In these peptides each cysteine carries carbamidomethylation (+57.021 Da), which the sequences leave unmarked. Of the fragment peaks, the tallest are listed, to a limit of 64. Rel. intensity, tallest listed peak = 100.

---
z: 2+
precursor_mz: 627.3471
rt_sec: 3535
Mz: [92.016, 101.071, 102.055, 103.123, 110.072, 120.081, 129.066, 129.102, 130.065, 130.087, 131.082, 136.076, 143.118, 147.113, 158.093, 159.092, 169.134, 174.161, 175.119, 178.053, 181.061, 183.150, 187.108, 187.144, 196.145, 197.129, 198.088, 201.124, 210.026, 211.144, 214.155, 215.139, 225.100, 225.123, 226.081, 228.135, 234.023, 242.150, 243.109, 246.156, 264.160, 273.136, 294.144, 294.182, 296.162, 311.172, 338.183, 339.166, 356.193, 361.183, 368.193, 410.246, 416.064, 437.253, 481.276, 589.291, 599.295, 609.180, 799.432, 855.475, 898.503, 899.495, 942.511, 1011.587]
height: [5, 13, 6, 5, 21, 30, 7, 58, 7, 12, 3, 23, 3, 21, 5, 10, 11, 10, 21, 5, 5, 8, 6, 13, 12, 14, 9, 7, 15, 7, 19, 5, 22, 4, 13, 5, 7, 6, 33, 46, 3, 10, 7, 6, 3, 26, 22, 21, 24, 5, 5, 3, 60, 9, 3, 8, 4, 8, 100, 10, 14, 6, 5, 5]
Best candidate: QNIVPIVEDAR
Confidence in the match: almost certain
Elemental formula: C54H92N16O18; Calculated mass: 1252.6776 Da; Precursor mass error: +1.7 ppm; Share of listed intensity explained: 46%; Cleavages seen: 7 of 10; Protein: rRNA 2'-O-methyltransferase fibrillarin (BN1205_095540, B6K8L1); Residues: 192-202; Protein's organism: Toxoplasma gondii
Explained peaks:
101.07 a1
102.06 immonium E
158.09 y1-NH3
169.13 internal-VP-CO
175.12 y1
183.15 internal-PI-CO
197.13 internal-VP
211.14 internal-PI
225.10 b2-H2O
226.08 b2-NH3
228.14 internal-NI
243.11 b2
246.16 y2
338.18 b3-H2O
339.17 b3-NH3
356.19 b3
361.18 y3
437.25 b4-H2O
589.29 y5
799.43 y7
898.50 y8
1011.59 y9

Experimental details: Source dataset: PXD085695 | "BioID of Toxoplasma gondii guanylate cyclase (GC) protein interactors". Sample origin: Toxoplasma gondii RH. Tachyzoites grown in HFF with 160 µM biotin for 18 h, lysed in RIPA; streptavidin magnetic bead capture, stringent washes, on-bead trypsin digestion; nanoLC-MS/MS on CSH C18 (2 h gradient), Q Exactive HF. Sample conditions: strain: RH; material: tachyzoites (purified from human foreskin fibroblasts); treatment: biotin 160 µM; time: 18 h; medium: D10 medium on human foreskin fibroblasts; extract: streptavidin pull-down of biotinylated proteins, on-bead trypsin digest. Peptides were produced with trypsin as the protease.